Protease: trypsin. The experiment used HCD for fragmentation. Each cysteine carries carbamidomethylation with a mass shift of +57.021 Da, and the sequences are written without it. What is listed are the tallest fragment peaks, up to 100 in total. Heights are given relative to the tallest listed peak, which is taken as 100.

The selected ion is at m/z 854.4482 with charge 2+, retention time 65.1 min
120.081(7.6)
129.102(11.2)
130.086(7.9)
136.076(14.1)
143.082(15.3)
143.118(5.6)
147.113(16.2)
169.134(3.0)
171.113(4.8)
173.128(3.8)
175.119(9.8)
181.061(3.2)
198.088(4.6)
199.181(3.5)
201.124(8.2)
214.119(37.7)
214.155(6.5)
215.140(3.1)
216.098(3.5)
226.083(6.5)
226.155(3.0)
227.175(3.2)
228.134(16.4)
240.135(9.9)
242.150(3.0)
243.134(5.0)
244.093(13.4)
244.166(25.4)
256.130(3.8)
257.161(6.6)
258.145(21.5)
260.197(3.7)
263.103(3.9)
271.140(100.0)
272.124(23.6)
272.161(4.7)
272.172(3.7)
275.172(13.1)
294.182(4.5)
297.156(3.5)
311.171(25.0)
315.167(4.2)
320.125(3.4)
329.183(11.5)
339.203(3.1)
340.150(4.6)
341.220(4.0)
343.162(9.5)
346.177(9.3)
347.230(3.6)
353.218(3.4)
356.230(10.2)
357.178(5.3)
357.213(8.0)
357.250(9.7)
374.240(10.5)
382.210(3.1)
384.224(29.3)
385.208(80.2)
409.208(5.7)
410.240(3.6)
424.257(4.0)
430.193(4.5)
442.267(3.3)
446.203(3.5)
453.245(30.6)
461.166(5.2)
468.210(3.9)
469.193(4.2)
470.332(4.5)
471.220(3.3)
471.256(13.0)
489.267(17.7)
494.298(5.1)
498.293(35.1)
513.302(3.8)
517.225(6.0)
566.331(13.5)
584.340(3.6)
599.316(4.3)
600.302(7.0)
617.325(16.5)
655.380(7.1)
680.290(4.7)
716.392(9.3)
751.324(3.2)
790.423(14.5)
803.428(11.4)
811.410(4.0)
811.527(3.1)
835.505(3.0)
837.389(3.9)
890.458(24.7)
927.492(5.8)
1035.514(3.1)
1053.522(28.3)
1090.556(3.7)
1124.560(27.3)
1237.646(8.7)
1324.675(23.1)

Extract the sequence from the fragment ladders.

The precursor appears at m/z 854.4482 with charge 2+; its neutral mass is 1706.882 Da.

From the C-terminus, the y series, with water plus one proton (19.018) as its origin:
y1 147.113: +128.095 = K
y2 275.172: +128.059 = Q
y3 374.240: +99.068 = V
y4 489.267: +115.027 = D
y5 617.325: +128.058 = Q
y6 716.392: +99.067 = V
y7 803.428: +87.036 = S
y8 890.458: +87.030 = S
y9 1053.522: +163.064 = Y
y10 1124.560: +71.038 = A
y11 1237.646: +113.086 = L/I
y12 1324.675: +87.029 = S
Gap between the last y ion and the whole peptide (MH+): 383.21 = a gap of unknown composition

b ladder as read from the N-terminus, with a proton (1.007) as the base:
b 143.082: +142.075 = possibly A + A
b 214.119: +71.037 = A
b 271.140: +57.021 = G
b 384.224: +113.084 = L/I
b 471.256: +87.032 = S
b 584.340: +113.084 = L/I
b 655.380: +71.040 = A

Result: [142.075]AGLSLAYSSVQDVQK, incomplete where a mass is shown. Read L as L or I.

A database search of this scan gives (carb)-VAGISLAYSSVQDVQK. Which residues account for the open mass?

Gap 142.075 -> (carb)-V (142.074)
The peptide's calculated mass is 1706.884 Da.

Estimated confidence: firm, 99%
Peak identities: y1 (147.113) | y2 (275.172) | y3 (374.240) | y4 (489.267) | y5 (617.325) | y6 (716.392) | y7 (803.428) | y8 (890.458) | y9 (1053.522) | y10 (1124.560) | y11 (1237.646) | y12 (1324.675) | b1 (143.082) | b2 (214.119) | b3 (271.140) | b4 (384.224) | b5 (471.256) | b6 (584.340) | b7 (655.380) | y1-H2O (129.102) | y1-NH3 (130.086) | y2-H2O (257.161) | y2-NH3 (258.145) | y3-H2O (356.230) | y3-NH3 (357.213) | y5-H2O (599.316) | y5-NH3 (600.302) | y9-H2O (1035.514) | b5-H2O (453.245) | b6-H2O (566.331) | internal-GI-CO (143.118) | internal-GI (171.113) | internal-IS-CO (173.128) | internal-IS (201.124) | internal-VQ (228.134) | internal-AGI (242.150) | internal-SLA (272.161) | internal-SVQ-H2O (297.156) | internal-SVQ (315.167) | internal-AGIS (329.183) | internal-VQD (343.162) | internal-SVQD (430.193) | internal-QDVQ (471.220) | Y immonium (136.076)
Another precursor seems to contribute: QDLEMYGVNYFSIK (2+), giving b2 (244.093) | y2 (260.197) | y3 (347.230) | b3 (357.178) | y4 (494.298) | y8 (927.492) | y9 (1090.556)